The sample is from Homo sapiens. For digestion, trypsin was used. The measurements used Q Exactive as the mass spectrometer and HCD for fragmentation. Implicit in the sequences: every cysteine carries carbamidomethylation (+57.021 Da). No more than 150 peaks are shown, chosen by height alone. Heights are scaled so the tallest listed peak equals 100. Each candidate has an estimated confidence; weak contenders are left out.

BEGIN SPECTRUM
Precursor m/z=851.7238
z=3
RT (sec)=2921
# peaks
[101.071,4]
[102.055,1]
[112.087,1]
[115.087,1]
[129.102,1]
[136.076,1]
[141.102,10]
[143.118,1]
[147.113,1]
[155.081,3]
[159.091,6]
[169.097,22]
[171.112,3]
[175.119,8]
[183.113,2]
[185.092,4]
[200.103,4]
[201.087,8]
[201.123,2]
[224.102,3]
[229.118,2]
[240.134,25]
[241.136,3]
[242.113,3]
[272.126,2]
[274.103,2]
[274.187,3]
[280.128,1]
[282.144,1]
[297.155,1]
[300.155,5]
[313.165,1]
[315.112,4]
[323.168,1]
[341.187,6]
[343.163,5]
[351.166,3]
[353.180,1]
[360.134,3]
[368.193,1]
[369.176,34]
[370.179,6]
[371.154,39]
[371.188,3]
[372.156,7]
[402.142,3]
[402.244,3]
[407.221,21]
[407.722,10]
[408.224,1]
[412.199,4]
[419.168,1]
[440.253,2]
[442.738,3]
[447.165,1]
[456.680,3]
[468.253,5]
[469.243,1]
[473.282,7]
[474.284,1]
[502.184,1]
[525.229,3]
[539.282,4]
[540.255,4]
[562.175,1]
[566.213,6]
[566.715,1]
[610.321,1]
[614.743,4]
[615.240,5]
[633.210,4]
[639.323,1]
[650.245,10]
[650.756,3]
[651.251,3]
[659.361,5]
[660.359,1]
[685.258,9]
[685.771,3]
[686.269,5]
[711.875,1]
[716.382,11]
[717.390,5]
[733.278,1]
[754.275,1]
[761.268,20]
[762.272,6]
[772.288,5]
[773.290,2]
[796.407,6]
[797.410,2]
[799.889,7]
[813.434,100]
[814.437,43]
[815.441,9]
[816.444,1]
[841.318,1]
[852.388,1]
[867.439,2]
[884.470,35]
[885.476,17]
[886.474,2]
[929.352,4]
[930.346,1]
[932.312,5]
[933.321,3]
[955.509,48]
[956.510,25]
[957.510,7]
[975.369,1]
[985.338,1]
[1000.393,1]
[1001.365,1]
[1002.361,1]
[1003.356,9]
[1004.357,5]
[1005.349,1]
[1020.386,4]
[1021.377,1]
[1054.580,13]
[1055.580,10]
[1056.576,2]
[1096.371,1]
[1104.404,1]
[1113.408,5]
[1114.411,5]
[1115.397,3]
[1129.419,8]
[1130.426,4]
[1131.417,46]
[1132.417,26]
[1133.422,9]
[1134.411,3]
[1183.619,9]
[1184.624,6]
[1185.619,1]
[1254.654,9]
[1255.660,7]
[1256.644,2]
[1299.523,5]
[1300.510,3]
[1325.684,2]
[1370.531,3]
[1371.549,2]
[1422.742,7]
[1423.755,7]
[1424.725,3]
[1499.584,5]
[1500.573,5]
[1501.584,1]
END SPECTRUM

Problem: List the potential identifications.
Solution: {"PSGEPGCSCAQPAAEVAAPGWAQVR": "99%"}

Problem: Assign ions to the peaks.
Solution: 175.12 -> y1, 274.19 -> y2, 402.24 -> y3, 473.28 -> y4, 659.36 -> y5, 716.38 -> y6, 813.43 -> y7, 407.22 -> y7++, 884.47 -> y8, 442.74 -> y8++, 955.51 -> y9, 1054.58 -> y10, 1183.62 -> y11, 1254.65 -> y12, 1325.68 -> y13, 1422.74 -> y14, 711.88 -> y14++, 185.09 -> b2, 242.11 -> b3, 371.15 -> b4, 525.23 -> b6, 685.26 -> b7, 772.29 -> b8, 932.31 -> b9, 1003.36 -> b10, 1131.42 -> b11, 1370.53 -> b14, 1499.58 -> b15, 796.41 -> y7-NH3, 867.44 -> y8-NH3, 224.10 -> b3-H2O, 754.28 -> b8-H2O, 1113.41 -> b11-H2O, 343.16 -> a4, 975.37 -> a10, 141.10 -> internal PA-CO, 143.12 -> internal VA-CO, 155.08 -> internal PG, 169.10 -> internal PA, 171.11 -> internal VA, 200.10 -> internal AQ, 201.09 -> internal AE, 201.12 -> internal EV-CO, 229.12 -> internal EV, 240.13 -> internal PAA, 272.13 -> internal AAE, 274.10 -> internal SGE, 282.14 -> internal AEV-H2O, 297.16 -> internal AQP, 300.16 -> internal AEV, 315.11 -> internal PGC, 360.13 -> internal CAQ, 368.19 -> internal AQPA, 369.18 -> internal PAAE, 402.14 -> internal PGCS, 412.20 -> internal APGW, 447.17 -> internal SCAQ, 539.28 -> internal PAAEVA, 540.26 -> internal PGWAQ, 562.18 -> internal PGCSC, 633.21 -> internal PGCSCA, 639.32 -> internal PGWAQV, 101.07 -> imm. Q, 102.06 -> imm. E, 112.09 -> imm. R-NH3, 159.09 -> imm. W, 241.14 -> internal PAA isotope, 370.18 -> internal PAAE isotope, 372.16 -> b4 isotope, 407.72 -> y7++ isotope, 408.22 -> y7++ 2nd isotope, 474.28 -> y4 isotope, 660.36 -> y5 isotope, 717.39 -> y6 isotope, 773.29 -> b8 isotope, 797.41 -> y7-NH3 isotope, 814.44 -> y7 isotope, 815.44 -> y7 2nd isotope, 816.44 -> y7 3rd isotope, 885.48 -> y8 isotope, 886.47 -> y8 2nd isotope, 933.32 -> b9 isotope, 956.51 -> y9 isotope, 957.51 -> y9 2nd isotope, 1004.36 -> b10 isotope, 1055.58 -> y10 isotope, 1056.58 -> y10 2nd isotope, 1114.41 -> b11-H2O isotope, 1132.42 -> b11 isotope, 1133.42 -> b11 2nd isotope, 1184.62 -> y11 isotope, 1185.62 -> y11 2nd isotope, 1255.66 -> y12 isotope, 1423.76 -> y14 isotope

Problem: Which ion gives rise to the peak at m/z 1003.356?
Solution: The signal at m/z 1003.356 corresponds to b10, namely the first 10 residues (PSGEPGCSCA), charge 1+.